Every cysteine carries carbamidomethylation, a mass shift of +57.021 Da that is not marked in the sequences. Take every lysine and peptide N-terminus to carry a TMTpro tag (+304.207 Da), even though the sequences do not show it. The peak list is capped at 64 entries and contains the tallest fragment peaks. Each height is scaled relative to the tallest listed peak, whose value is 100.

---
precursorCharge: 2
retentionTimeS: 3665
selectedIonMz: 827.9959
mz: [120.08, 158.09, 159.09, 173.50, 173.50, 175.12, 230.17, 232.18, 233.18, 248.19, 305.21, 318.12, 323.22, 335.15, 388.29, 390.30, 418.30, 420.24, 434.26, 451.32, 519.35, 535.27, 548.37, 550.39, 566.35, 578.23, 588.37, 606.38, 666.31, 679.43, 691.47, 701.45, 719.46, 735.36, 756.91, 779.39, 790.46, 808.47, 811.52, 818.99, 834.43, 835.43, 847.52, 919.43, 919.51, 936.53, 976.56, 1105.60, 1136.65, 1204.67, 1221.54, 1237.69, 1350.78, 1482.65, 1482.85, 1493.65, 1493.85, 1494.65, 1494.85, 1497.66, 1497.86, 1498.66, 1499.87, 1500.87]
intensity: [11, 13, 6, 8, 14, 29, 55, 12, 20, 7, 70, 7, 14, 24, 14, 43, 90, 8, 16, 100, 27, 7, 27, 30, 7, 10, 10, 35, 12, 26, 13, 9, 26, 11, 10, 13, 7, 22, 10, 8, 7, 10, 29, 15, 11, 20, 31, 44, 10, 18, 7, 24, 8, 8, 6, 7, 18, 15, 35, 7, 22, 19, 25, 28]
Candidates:
  ITSLQEEVK (prob. 0.99)
Modifications: only the fixed ones | Elemental formula: C61[13C]14H129N13[15N]4O23 | Monoisotopic mass: 1653.9798 Da | Mass error: -1.6 ppm | Share of listed intensity explained: 54% | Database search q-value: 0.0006 | Protein match: Rho-associated protein kinase 1 (Rock1, Q63644) | Location: 631-639 | Precursor neutral mass: 1653.977 Da | Order not fixed by the main ion series: none
Identified fragments:
y1: 451.32
y2: 550.39
y3: 679.43
y4: 808.47
y5: 936.53
y7: 1136.65
y8: 1237.69
b1: 418.30
b2: 519.35
b3: 606.38
b4: 719.46
b5: 847.52
b6: 976.56
b7: 1105.60
b8: 1204.67
y4-H2O: 790.46
y5-NH3: 919.51
b3-H2O: 588.37
b4-H2O: 701.45
a1: 390.30
a4: 691.47
precursor-H2O^2: 818.99
tag ion: 305.21
Looks chimeric with: EWDVLENECR, charge 2, m/z 827.40; its peaks: y1 175.12, y2 335.15, y4 578.23, b3 735.36, b4 834.43, y7 919.43

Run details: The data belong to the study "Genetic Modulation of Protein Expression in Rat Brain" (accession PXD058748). Species sampled: Rattus norvegicus. Sample conditions: material: whole brain. Digested with trypsin. Instrument = Orbitrap Fusion; fragmentation = HCD.